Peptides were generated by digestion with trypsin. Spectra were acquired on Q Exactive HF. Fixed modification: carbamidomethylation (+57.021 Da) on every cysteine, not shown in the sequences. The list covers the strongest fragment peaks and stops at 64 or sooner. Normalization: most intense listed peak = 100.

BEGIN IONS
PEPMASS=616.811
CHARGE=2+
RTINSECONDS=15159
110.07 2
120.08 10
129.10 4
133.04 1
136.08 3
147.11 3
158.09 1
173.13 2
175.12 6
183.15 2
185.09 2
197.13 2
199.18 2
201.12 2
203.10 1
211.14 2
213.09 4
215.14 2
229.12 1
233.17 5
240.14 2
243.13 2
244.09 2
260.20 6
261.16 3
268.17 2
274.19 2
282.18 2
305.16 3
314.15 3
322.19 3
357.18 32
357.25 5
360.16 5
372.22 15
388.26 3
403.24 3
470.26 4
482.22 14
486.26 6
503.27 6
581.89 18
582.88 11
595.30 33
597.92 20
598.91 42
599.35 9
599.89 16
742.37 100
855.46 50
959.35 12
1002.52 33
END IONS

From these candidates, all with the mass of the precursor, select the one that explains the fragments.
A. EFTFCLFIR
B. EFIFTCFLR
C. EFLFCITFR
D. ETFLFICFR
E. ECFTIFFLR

Selected: D, ETFLFICFR.

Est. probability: 99%
Marked peaks: immonium F at 120.08 | immonium C(cam) at 133.04 | y1-NH3 at 158.09 | y1 at 175.12 | a2 at 203.10 | b2-H2O at 213.09 | internal FL-CO at 233.17 | internal FL at 261.16 | y2-NH3 at 305.16 | y2 at 322.19 | b3-H2O at 360.16 | y3 at 482.22 | y4 at 595.30 | y5 at 742.37 | y6 at 855.46 | y7 at 1002.52